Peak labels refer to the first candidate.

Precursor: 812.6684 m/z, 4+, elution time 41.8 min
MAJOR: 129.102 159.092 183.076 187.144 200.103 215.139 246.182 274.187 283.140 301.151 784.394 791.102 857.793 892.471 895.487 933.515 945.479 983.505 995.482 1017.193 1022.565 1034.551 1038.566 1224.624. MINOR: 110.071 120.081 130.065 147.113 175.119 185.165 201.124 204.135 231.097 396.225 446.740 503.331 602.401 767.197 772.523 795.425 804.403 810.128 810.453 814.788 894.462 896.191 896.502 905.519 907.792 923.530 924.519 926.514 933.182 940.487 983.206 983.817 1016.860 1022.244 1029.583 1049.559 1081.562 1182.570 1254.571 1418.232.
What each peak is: 147.113 y1 +K | 204.135 y2 +G | 923.530 y8 | 1038.566 y9 +D | 1224.624 y10 +W | 1034.551 y17++ | 907.792 y22+++ | 945.479 y23+++ +I | 1016.860 y25+++ +TI | 200.103 b2 +AQ | 301.151 b3 +T | 129.102 y1-H2O | 905.519 y8-H2O | 183.076 b2-NH3 | 283.140 b3-H2O | 396.225 b4-H2O | 110.071 immonium H | 159.092 immonium W | 1017.193 y25+++ isotope
Suggested sequence: AQTIIENC[+71.0371]VHPDYKNILWDYLKLSDGK
Assignment confidence: less likely, 35%
Other candidates: anything else (more likely than not, 65%)
Measured neutral mass: 3246.644 Da

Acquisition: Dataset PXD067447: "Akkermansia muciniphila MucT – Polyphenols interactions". This one is from Akkermansia muciniphila ATCC BAA-835. The study examines how the gut bacterium Akkermansia muciniphila MucT adapts at the proteome level to dietary proanthocyanidins, with attention to iron acquisition and xenosiderophore uptake. Cultures were grown in basal medium with cranberry PACs, grape skin PACs, urolithin A or a vehicle control, in triplicate, and harvested after 12 and 21 hours. Sample conditions: strain: MucT (ATCC BAA-835); material: cells; medium: basal medium; treatment: vehicle control; time: 21 h. Digested with trypsin. The fragmentation method was HCD, and the measurements were made on Orbitrap Exploris 480.